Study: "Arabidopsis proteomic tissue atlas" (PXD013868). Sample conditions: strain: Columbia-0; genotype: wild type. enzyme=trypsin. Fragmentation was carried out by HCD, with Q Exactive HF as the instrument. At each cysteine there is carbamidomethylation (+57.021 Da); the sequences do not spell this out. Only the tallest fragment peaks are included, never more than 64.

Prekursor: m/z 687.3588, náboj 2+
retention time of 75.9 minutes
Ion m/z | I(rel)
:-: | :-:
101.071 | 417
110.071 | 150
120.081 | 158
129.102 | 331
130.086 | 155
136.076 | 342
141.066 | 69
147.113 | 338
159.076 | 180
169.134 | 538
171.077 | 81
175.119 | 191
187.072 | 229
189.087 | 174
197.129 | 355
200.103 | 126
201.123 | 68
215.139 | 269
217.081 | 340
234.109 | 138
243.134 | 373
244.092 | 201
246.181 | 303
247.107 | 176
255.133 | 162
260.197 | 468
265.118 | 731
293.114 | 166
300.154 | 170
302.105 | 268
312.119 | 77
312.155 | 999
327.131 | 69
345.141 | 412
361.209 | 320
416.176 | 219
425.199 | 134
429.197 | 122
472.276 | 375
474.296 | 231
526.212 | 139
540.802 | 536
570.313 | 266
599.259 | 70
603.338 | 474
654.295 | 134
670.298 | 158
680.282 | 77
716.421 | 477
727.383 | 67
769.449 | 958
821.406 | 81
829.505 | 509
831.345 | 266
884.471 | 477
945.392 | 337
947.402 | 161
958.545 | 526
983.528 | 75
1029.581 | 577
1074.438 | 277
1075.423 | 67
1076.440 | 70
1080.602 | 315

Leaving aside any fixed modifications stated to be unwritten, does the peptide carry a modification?
No reportable modification.

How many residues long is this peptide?
Number of residues: 12.

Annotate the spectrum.
147.113: y1 +K
246.181: y2 +V
361.209: y3 +D
474.296: y4 +I
603.338: y5 +E
716.421: y6 +I
829.505: y7 +L
958.545: y8 +E
1029.581: y9 +A
217.081: b2 +TD
345.141: b3 +Q
416.176: b4 +A
129.102: y1-H2O
130.086: y1-NH3
570.313: y10-H2O^2
327.131: b3-H2O
189.087: a2
101.071: imm Q

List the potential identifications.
{"TDQAELIEIDVK": "confident"}